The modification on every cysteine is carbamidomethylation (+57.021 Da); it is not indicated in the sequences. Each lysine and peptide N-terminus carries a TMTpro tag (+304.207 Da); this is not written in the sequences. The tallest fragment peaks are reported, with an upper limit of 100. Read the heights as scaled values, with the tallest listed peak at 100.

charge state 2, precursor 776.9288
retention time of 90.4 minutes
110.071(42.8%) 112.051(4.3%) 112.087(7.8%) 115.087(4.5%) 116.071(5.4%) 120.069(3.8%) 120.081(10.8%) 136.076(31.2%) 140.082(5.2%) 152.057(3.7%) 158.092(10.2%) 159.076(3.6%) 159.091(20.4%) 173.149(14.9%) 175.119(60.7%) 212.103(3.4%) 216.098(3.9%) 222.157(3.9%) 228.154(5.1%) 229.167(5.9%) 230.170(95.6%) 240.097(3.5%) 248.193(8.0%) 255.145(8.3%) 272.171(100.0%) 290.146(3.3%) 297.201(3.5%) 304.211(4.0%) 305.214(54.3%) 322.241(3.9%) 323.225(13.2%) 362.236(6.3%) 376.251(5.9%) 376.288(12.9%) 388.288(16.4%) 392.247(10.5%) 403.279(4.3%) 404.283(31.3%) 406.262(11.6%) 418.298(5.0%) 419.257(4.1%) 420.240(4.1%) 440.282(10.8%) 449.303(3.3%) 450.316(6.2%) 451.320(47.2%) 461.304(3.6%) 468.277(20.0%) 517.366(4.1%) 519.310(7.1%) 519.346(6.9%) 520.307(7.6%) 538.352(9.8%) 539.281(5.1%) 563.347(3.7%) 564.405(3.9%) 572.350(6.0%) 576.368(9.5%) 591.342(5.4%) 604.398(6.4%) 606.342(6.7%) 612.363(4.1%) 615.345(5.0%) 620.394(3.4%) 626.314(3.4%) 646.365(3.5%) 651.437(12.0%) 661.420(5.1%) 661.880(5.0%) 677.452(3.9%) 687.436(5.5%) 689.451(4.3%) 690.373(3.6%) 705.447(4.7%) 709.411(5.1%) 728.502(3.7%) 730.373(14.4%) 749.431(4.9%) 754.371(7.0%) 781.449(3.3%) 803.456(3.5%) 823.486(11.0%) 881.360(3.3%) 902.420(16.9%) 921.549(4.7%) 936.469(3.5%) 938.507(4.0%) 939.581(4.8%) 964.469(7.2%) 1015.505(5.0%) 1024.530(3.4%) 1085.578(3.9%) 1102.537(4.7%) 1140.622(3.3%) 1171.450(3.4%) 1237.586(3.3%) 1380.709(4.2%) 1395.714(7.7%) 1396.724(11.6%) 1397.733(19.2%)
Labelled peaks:
imm(F)	120.081
imm(Y)	136.076
whole tag	305.214
a1	440.282
y1	451.320
b1	468.277
y2	538.352
b2	615.345
y3	651.437
b3	730.373
y4-NH3	749.431
y5	823.486
b5	902.420
y6	938.507
b6	1015.505
y7	1085.578
b7	1102.537
Best candidate: YFDGDLSK, 0.99
Modified residues: only the fixed ones
Formula: C59[13C]14H111N11[15N]4O21
Monoisotopic mass: 1551.8430 Da
Error: +0.0 ppm
Matched intensity: 25%
Backbone bonds with an ion: 6 of 7
Organism: Homo sapiens

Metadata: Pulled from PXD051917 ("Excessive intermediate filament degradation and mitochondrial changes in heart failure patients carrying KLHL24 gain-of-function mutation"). Sample from Homo sapiens. The peptides come from proteins digested with trypsin. Tandem mass spectra were obtained on Orbitrap Exploris 480 by means of HCD fragmentation.